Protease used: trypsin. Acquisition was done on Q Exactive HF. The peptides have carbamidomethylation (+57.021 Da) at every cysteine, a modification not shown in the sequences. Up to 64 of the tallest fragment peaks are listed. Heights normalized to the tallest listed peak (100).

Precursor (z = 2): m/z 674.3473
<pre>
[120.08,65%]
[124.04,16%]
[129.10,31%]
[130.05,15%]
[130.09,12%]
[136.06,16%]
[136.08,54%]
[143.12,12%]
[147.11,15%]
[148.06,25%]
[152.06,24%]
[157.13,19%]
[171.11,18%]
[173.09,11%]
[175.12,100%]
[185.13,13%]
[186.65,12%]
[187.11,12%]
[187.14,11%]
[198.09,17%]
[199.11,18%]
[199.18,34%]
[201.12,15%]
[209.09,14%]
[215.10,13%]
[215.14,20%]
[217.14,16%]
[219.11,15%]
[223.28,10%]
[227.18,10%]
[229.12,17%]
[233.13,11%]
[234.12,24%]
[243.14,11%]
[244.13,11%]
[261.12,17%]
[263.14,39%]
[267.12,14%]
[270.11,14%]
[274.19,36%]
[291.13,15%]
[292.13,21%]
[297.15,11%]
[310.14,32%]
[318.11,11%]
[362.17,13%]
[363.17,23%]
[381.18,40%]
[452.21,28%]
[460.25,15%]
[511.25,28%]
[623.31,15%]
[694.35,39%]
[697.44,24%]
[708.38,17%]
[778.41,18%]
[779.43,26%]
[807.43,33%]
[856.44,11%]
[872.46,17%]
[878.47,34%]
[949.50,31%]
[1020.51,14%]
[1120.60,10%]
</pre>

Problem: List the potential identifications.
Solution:
1) EPTAAALAYGLDR (99%)

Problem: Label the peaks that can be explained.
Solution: {"136.08": "Imm-Y", "175.12": "y1", "199.11": "a2", "209.09": "b2-H2O", "292.13": "internal AYG", "310.14": "b3-H2O", "381.18": "b4-H2O", "452.21": "b5-H2O", "460.25": "y4", "623.31": "y5", "694.35": "y6", "807.43": "y7", "878.47": "y8", "949.50": "y9"}